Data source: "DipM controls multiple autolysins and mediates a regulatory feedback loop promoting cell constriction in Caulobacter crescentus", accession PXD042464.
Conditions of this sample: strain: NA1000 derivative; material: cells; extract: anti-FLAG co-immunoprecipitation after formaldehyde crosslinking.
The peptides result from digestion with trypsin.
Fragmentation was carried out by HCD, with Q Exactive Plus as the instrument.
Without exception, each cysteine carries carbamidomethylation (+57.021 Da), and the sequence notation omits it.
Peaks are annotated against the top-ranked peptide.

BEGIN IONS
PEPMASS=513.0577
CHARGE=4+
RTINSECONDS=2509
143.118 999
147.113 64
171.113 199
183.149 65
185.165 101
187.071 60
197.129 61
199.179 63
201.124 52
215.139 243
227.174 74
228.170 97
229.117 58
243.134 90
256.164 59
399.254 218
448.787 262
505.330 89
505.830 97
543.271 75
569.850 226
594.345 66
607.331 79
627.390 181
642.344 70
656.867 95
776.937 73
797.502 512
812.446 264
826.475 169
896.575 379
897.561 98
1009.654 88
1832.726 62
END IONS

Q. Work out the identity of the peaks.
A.
147.11 y(1)
627.39 y(5)
797.50 y(7)
399.25 y(7)++
896.58 y(8)
448.79 y(8)++
1009.65 y(9)
505.33 y(9)++
569.85 y(10)++
776.94 y(14)++
826.48 y(15)++
171.11 b(2)
812.45 b(8)
143.12 a(2)
187.07 GE internal
197.13 PV internal
201.12 EV-CO internal
215.14 EI-CO internal
228.17 VK internal
229.12 EV internal
243.13 EI internal
505.83 y(9)++ iso1

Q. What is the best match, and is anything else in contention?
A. GIVKVGEEVEIVGIRPVQK 99%

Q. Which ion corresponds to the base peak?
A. m/z: 143.118 | Ion: a(2) | Description: the first 2 residues (GI), charge 1+, minus CO

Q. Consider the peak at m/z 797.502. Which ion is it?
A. The identity of the m/z 797.502 peak is y(7): the last 7 residues (GIRPVQK), charge 1+.

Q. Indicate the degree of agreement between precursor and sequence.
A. We calculate m/z 513.0571, so the error is +1.1 ppm.

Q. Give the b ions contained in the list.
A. b2 and b8.